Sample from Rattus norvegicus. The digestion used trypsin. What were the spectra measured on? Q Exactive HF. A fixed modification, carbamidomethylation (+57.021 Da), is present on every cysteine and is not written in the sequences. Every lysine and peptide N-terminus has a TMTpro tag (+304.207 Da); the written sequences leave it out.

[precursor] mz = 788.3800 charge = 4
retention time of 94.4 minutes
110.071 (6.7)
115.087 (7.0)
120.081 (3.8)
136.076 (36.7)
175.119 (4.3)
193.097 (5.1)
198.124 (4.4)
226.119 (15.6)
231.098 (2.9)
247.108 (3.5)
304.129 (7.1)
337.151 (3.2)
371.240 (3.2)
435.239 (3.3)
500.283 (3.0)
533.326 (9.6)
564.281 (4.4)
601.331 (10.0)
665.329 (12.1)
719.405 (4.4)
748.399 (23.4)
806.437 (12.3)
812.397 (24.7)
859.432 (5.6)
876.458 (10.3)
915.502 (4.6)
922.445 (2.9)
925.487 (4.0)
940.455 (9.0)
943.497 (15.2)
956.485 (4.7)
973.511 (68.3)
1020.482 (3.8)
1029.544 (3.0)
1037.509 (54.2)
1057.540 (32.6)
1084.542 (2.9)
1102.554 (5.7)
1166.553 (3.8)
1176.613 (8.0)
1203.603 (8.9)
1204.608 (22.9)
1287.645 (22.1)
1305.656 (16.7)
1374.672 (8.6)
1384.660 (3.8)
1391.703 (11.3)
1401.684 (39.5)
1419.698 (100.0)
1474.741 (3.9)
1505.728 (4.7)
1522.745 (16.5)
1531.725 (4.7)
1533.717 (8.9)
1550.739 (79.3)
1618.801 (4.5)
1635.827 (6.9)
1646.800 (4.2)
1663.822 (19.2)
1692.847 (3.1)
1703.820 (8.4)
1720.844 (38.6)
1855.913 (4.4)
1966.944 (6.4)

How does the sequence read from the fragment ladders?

Converting the precursor at m/z 788.3800 (4+) to neutral mass gives 3149.491 Da.

The y-ion series, read from the C-terminus, with a start of 19.018 (water plus a proton):
y1 175.119: +156.101 = R
y3 435.239: +260.120 = a gap that could be L/I + M(+15.99), or P + Y
y4 564.281: +129.042 = E
y5 665.329: +101.048 = T
y6 812.397: +147.068 = F
y7 940.455: +128.058 = Q
y8 1037.509: +97.054 = P
y9 1166.553: +129.044 = E
Subtract the last y ion from the whole peptide (MH+): 1983.95 = residues not identified by this step

The b ladder begins at 1.007 (a proton) and is read from the N-terminus:
b2 533.326: +532.319 = a gap that could be D + L/I, or E + V, or M + P, after taking off the terminal +304.21
b3 719.405: +186.079 = W
b4 806.437: +87.032 = S
b5 943.497: +137.060 = H
b6 1057.540: +114.043 = N
b7 1204.608: +147.068 = F
b8 1305.656: +101.048 = T
b9 1419.698: +114.042 = N
b10 1550.739: +131.041 = M
b11 1663.822: +113.083 = L/I
b12 1720.844: +57.022 = G

Joining the ladders at b 1720.844 and y 1166.553: 264.11 = a gap that could be T + Y

Together the steps give <gap 532.319>WSHNFTNMLG<gap 264.11>EPQFTE<gap 260.120>R, with each open stretch written as its mass. Read L as L or I.

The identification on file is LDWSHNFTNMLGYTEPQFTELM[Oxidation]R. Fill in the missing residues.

532.319 = [TMTpro]-LD (calculated 532.318)
264.11 = YT (calculated 264.111)
260.120 = LM[Oxidation] (calculated 260.119)
Calculated mass 3149.491 Da; observed 3149.491 Da.

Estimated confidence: firm
Assignments: 175.12 y1, 435.24 y3, 564.28 y4, 665.33 y5, 812.40 y6, 940.46 y7, 1037.51 y8, 1166.55 y9, 533.33 b2, 719.41 b3, 806.44 b4, 943.50 b5, 1057.54 b6, 1204.61 b7, 1305.66 b8, 1419.70 b9, 1550.74 b10, 1663.82 b11, 1720.84 b12, 371.24 y3-CH4SO, 500.28 y4-CH4SO, 601.33 y5-CH4SO, 748.40 y6-CH4SO, 876.46 y7-CH4SO, 922.45 y7-H2O, 973.51 y8-CH4SO, 1020.48 y8-NH3, 1102.55 y9-CH4SO, 1203.60 y10-CH4SO, 925.49 b5-H2O, 1287.65 b8-H2O, 1401.68 b9-H2O, 1533.72 b10-NH3, 1646.80 b11-NH3, 1703.82 b12-NH3, 1966.94 b14-H2O, 915.50 a5, 1029.54 a6, 1176.61 a7, 1391.70 a9, 1522.75 a10, 1635.83 a11, 1692.85 a12, 198.12 internal PQ-CO, 226.12 internal PQ, 231.10 internal TE, 110.07 H immonium, 120.08 F immonium, 136.08 Y immonium